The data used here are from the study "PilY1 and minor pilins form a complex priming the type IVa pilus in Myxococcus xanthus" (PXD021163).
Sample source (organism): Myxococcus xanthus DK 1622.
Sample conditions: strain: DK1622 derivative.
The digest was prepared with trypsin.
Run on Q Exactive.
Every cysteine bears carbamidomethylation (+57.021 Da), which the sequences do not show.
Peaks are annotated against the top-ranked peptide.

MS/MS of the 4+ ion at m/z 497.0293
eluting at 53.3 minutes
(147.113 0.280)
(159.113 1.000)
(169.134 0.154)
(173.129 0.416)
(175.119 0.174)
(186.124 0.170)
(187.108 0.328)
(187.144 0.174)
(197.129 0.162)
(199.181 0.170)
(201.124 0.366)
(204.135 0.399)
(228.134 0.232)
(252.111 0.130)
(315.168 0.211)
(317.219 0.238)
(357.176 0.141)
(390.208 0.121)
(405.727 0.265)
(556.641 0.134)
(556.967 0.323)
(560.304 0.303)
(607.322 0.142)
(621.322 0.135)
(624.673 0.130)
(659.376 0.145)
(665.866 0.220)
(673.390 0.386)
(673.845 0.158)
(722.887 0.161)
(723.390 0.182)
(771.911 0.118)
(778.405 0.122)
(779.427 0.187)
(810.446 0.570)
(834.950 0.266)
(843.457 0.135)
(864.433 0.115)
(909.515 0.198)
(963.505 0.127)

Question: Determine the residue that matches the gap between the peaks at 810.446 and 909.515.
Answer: Between the peaks lies a gap of 99.069, matching valine (V), for which the residue mass is 99.068.

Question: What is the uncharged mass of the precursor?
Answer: 1984.088 Da, which is the difference m/z − 1.00728 multiplied by 4.

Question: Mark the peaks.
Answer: 147.113 -> y1+, 159.113 -> y3++, 173.129 -> a2+, 186.124 -> y2-H2O+, 187.108 -> y2-NH3+, 201.124 -> b2+, 204.135 -> y2+, 228.134 -> int VQ, 252.111 -> int NH, 315.168 -> int SVQ, 317.219 -> y3+, 357.176 -> int INE, 405.727 -> y7++, 556.967 -> b15+++, 560.304 -> y5+, 624.673 -> y17+++, 665.866 -> y12++, 673.390 -> y6+, 722.887 -> y13++, 723.390 -> y13++ iso1, 779.427 -> y14++, 810.446 -> y7+, 834.950 -> b15++, 843.457 -> y15++, 909.515 -> y8+

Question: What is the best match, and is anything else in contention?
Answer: ISVQLNHANVVHINELGK
Certainty: very strong, 99%
Not ruled out: none found

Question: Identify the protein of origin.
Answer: Serine/threonine protein kinase (MXAN_4700, Q1D3A7), residues 64 to 81.

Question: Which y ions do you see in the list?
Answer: y1, y2, y3, y5, y6, y7, y8, y12, y13, y14, y15 and y17.

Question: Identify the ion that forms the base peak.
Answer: That peak, m/z 159.113, is y3++: the last 3 residues (LGK), charge 2+.